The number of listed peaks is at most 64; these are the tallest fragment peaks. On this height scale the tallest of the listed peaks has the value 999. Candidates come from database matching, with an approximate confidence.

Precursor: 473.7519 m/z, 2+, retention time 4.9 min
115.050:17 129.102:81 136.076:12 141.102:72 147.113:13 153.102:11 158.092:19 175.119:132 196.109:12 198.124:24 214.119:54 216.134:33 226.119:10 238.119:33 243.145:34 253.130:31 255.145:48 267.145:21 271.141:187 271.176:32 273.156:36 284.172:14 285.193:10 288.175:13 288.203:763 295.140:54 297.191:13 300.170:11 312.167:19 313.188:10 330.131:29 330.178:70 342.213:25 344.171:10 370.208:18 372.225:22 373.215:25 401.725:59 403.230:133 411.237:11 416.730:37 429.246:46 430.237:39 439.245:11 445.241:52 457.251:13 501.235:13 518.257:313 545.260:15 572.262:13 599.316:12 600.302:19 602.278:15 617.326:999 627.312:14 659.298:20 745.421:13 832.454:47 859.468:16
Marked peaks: 175.119 y1 +R, 288.203 y2 +L, 403.230 y3 +D, 518.257 y4 +D, 617.326 y5 +V, 859.468 y6 +K(+114.04), 430.237 y6 2+, 330.178 b2 +SK(+114.04), 429.246 b3 +V, 659.298 b5 +DD, 158.092 y1-NH3, 271.176 y2-NH3, 501.235 y4-NH3, 599.316 y5-H2O, 600.302 y5-NH3, 312.167 b2-H2O, 411.237 b3-H2O, 330.131 VDD internal, 342.213 K(+114.04)V internal
Assignment: SK(+114.04)VDDLR
Probability correct: 99%
Elemental formula: C38H67N13O15; Calculated monoisotopic mass: 945.4880 Da; Error: +1.4 ppm; Matched intensity: 69%; Bond coverage: 6 of 6; Source protein: 26S proteasome regulatory subunit 4 (Psmc1, P62192); Position in protein: 97-103; Species: Mus musculus; Order not fixed by the main ion series: none

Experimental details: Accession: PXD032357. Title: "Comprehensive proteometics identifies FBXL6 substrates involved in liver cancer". Sampled organism(s): Mus musculus. The sample: material: liver tissue; health: hepatocellular carcinoma. Proteolysis: trypsin. Fragmentation by HCD; spectra measured on Orbitrap Fusion.